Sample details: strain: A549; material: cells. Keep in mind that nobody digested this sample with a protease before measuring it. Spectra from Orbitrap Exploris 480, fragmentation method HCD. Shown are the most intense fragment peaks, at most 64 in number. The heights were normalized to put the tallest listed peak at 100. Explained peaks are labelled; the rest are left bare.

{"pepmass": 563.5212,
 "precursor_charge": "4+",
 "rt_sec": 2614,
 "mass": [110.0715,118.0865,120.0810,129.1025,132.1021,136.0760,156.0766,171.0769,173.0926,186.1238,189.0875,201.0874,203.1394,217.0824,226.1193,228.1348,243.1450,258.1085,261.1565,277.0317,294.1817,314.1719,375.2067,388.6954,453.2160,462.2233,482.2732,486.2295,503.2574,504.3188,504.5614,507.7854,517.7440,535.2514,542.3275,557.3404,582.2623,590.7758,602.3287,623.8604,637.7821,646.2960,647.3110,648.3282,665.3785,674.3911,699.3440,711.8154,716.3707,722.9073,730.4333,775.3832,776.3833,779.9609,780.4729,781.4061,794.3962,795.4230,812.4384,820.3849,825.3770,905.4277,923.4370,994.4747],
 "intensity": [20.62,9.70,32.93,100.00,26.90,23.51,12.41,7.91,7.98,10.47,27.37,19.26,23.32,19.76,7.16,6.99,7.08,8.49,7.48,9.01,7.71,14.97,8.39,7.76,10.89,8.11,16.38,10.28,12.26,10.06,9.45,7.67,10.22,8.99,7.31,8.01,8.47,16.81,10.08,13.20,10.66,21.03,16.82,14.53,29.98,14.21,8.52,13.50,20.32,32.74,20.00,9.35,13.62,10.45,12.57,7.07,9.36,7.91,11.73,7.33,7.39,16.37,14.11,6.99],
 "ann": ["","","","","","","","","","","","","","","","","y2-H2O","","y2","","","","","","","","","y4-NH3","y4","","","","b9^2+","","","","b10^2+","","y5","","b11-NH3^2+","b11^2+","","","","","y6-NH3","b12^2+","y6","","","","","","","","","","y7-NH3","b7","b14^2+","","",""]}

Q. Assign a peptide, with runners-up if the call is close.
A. GRMSMKEVDEQMLNVQNKN
Conf.: 99%
Also possible: none

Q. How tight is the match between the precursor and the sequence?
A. Calculated m/z: 563.5212; error: +0.1 ppm.

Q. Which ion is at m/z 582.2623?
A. Peak m/z 582.2623 -> b10^2+: the first 10 residues (GRMSMKEVDE), charge 2+.

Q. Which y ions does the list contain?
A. y2, y4, y5 and y6.